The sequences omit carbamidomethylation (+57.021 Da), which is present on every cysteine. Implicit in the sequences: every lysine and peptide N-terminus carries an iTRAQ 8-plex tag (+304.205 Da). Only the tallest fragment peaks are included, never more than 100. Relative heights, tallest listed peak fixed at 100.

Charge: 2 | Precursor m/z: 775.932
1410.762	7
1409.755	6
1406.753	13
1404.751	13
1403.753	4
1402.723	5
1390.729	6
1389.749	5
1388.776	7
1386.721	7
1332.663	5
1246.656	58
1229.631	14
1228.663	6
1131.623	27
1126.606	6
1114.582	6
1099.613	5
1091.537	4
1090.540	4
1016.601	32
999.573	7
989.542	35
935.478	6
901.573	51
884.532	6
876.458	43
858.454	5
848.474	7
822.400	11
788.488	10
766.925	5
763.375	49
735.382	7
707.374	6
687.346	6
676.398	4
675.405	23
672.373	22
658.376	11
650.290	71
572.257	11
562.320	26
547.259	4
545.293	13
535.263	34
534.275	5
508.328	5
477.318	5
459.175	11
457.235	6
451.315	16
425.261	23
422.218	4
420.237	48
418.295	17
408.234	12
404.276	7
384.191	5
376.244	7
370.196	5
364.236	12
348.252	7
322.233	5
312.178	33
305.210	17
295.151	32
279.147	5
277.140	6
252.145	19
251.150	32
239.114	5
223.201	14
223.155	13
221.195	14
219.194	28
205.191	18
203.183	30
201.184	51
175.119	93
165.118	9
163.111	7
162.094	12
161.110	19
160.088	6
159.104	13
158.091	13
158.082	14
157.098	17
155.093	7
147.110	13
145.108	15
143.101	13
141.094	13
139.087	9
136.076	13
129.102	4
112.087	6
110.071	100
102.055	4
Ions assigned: y1 +R = 175.119; y2 +H = 312.178; y3 +L = 425.261; y4 +H = 562.320; y5 +L = 675.405; y6 +I = 788.488; y7 +L = 901.573; y8 +D = 1016.601; y9 +N(+0.98) = 1131.623; b1 +D = 420.237; b2 +N(+0.98) = 535.263; b3 +D = 650.290; b4 +L = 763.375; b5 +I = 876.458; b6 +L = 989.542; b7 +H = 1126.606; y1-NH3 = 158.091; y2-NH3 = 295.151; y3-NH3 = 408.234; y4-NH3 = 545.293; y5-NH3 = 658.376; y8-NH3 = 999.573; b5-H2O = 858.454; a4 = 735.382; prec-H2O^2 = 766.925; internal LH-CO = 223.155; internal LH = 251.150; internal ILH = 364.236; internal LILH = 477.318; H immonium = 110.071; R-NH3 immonium = 112.087; whole tag = 305.210
Leading candidate: DN(+0.98)DLILHLHR
Reliability: 0.99
Could also be: none found
Molecular formula: C61[13C]7H111N20[15N]O20
Calculated monoisotopic mass: 1549.8519 Da
Intensity explained: 55%
Cleavages seen: 9 of 9
Protein match: Ribulose bisphosphate carboxylase large chain (rbcL, Q9TK52)
Position in protein: 289-298
Taxon: Phaeodactylum tricornutum
Observed mass: 1549.849 Da
Order not shown by the fragments: none

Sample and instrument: The biological material was derived from Phaeodactylum tricornutum. Experimental condition: material: cells. Digestion was done with trypsin. Data were collected on LTQ Orbitrap Velos.